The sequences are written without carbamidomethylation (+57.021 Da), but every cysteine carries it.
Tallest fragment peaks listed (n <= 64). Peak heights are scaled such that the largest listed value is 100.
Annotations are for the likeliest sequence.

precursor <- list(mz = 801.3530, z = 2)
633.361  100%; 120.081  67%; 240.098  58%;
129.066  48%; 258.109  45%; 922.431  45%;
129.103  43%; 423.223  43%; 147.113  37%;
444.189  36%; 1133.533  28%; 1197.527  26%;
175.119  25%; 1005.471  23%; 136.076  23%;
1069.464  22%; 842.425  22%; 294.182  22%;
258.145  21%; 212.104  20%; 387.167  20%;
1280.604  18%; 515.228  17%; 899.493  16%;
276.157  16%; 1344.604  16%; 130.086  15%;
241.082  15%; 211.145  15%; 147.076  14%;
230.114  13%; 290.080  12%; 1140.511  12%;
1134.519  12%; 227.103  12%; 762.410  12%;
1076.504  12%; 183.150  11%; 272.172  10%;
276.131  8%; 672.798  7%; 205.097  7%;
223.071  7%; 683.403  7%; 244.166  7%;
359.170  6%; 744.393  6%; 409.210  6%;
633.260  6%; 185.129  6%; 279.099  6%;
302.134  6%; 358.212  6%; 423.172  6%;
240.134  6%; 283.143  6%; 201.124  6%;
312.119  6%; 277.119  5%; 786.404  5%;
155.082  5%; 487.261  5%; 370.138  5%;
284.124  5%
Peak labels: 147.11 is y1 +K | 276.16 is y2 +E | 423.22 is y3 +F | 633.36 is y5 +PL | 762.41 is y6 +E | 922.43 is y7 +C | 1069.46 is y8 +M(ox) | 1140.51 is y9 +A | 1197.53 is y10 +G | 1344.60 is y11 +F | 672.80 is y11^2 | 258.11 is b2 +EQ | 129.10 is y1-H2O | 130.09 is y1-NH3 | 258.15 is y2-H2O | 744.39 is y6-H2O | 1005.47 is y8-CH4SO | 1076.50 is y9-CH4SO | 1133.53 is y10-CH4SO | 1280.60 is y11-CH4SO | 240.10 is b2-H2O | 241.08 is b2-NH3 | 387.17 is b3-H2O | 444.19 is b4-H2O | 515.23 is b5-H2O | 230.11 is a2 | 129.07 is internal GA | 183.15 is internal PL-CO | 205.10 is internal FG | 211.15 is internal PL | 227.10 is internal EP | 277.12 is internal FE | 290.08 is internal CE | 358.21 is internal PLF | 423.17 is internal FGAM(ox) | 120.08 is immonium F
Likeliest peptide: EQFGAM(ox)CEPLFEK
Estimated probability: 0.99
Runners-up: none found
PTMs: oxidation on M6; Elemental formula: C70H104N16O23S2; Monoisotopic mass: 1600.6902 Da; Error: +0.8 ppm; Bonds covered: 10 of 12; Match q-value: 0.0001; Protein match: Heat shock protein 70 (PANT1444_LOCUS20574, A0A7S0NFU7); Position in protein: 300-312; Protein's organism: Phaeocystis antarctica; Measured neutral mass: 1600.691 Da; Order not shown by the fragments: E1-Q2, P9-L10

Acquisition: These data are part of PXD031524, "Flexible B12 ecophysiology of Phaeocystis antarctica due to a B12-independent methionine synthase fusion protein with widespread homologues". Organism(s): Phaeocystis antarctica. Enzymatic digestion was performed using trypsin. These spectra were measured on Q Exactive.